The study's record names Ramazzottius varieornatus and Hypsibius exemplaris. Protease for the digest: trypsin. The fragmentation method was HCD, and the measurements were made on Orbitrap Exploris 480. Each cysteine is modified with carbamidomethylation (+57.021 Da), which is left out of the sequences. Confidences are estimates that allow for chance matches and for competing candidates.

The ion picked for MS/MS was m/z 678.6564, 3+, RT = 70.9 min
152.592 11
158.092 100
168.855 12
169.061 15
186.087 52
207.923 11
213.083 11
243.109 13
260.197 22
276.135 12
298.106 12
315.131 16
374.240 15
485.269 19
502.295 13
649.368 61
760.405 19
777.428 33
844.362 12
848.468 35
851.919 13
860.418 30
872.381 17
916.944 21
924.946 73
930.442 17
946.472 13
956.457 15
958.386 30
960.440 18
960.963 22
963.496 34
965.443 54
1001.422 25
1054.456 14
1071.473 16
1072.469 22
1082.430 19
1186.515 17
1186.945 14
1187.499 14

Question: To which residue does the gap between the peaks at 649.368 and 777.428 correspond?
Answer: Taking the difference yields 128.060, in agreement with glutamine (Q), residue mass 128.059.

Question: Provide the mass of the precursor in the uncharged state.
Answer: The expression (m/z − 1.00728) × 3 evaluates to 2032.947 Da.

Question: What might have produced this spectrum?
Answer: NAENERDELDAQFQNLK
Estimated probability: 99%

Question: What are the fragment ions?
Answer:
| m/z | ion |
|---|---|
| 158.092 | a2 |
| 169.061 | b2-NH3 |
| 186.087 | b2 |
| 243.109 | internal-QN |
| 260.197 | y2 |
| 276.135 | internal-QF |
| 298.106 | b3-NH3 |
| 315.131 | b3 |
| 374.240 | y3 |
| 485.269 | y4-NH3 |
| 502.295 | y4 |
| 649.368 | y5 |
| 760.405 | y6-NH3 |
| 777.428 | y6 |
| 848.468 | y7 |
| 851.919 | y14-NH3++ |
| 860.418 | y14++ |
| 924.946 | y15++ |
| 946.472 | y8-NH3 |
| 958.386 | b8 |
| 963.496 | y8 |
| 1054.456 | b9-NH3 |
| 1071.473 | b9 |
| 1072.469 | b9 M+1 |
| 1186.515 | b10 |